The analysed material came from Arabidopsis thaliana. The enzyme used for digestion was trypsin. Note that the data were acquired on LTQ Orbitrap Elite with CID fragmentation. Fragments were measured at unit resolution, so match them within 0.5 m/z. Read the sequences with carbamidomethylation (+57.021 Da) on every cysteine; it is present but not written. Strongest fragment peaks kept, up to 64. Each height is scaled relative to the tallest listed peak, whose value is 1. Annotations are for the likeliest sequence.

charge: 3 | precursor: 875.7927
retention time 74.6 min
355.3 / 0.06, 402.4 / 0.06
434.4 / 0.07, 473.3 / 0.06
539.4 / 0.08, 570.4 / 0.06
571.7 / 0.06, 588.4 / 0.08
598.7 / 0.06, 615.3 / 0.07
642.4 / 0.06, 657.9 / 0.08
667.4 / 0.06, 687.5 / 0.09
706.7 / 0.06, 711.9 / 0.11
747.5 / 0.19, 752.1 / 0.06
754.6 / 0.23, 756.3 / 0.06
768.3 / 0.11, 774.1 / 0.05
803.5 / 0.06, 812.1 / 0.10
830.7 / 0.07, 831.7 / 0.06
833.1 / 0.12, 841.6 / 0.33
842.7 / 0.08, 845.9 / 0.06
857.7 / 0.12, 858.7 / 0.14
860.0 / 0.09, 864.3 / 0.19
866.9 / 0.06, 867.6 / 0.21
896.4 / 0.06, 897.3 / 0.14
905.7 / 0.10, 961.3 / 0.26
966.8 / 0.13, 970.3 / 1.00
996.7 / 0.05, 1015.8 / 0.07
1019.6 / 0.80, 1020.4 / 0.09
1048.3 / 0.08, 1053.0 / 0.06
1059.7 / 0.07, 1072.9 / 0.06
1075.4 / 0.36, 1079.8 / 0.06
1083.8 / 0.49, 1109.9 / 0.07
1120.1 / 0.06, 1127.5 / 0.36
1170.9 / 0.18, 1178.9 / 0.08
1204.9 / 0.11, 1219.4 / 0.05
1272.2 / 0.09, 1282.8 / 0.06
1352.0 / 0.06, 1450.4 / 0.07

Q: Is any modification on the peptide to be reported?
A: None.

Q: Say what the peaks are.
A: 539.4: y4, 667.4: y5, 754.6: y6, 867.6: y7, 434.4: y7++, 966.8: y8, 1079.8: y9, 1178.9: y10, 711.9: y12++, 768.3: y13++, 841.6: y14++, 905.7: y15++, 970.3: y16++, 1019.6: y17++, 1083.8: y18++, 1127.5: y19++, 1170.9: y20++, 588.4: b6, 687.5: b7, 1204.9: b11, 774.1: b14++, 830.7: b15++, 961.3: y16-H2O++, 1219.4: y21-H2O++, 570.4: b6-H2O

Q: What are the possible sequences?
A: LGDSSQVEQFINEVLVLSQINHR, near certain

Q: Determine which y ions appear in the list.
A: y4, y5, y6, y7, y8, y9, y10, y12, y13, y14, y15, y16, y17, y18, y19 and y20.

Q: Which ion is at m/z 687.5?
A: At m/z 687.5 the ion is b7, which denotes the first 7 residues (LGDSSQV), charge 1+.